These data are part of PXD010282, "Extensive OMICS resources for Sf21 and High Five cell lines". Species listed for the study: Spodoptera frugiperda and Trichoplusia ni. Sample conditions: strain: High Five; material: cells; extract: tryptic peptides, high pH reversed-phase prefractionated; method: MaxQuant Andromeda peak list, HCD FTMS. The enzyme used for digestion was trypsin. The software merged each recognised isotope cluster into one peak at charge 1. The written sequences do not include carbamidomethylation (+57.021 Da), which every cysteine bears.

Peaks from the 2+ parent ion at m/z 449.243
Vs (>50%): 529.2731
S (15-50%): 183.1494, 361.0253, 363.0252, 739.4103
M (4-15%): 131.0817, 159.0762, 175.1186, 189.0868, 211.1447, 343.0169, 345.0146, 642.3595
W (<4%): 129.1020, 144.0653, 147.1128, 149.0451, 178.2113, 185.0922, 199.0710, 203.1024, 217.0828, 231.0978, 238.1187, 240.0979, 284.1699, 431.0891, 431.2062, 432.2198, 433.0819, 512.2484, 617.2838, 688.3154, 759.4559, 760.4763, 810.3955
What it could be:
- ASPLPQER (secure, 98%)
Molecular formula: C38H64N12O13; Matched intensity: 72%; Cleavages seen: 5 of 7; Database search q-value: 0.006; Order not fixed by the main ion series: A1-S2, Q6-E7
Marked peaks: 131.0817: a2 | 159.0762: b2 | 175.1186: y1 | 183.1494: int PL-CO | 185.0922: int SP | 211.1447: int PL | 238.1187: b3-H2O | 432.2198: y3 | 512.2484: y4-NH3 | 529.2731: y4 | 642.3595: y5 | 739.4103: y6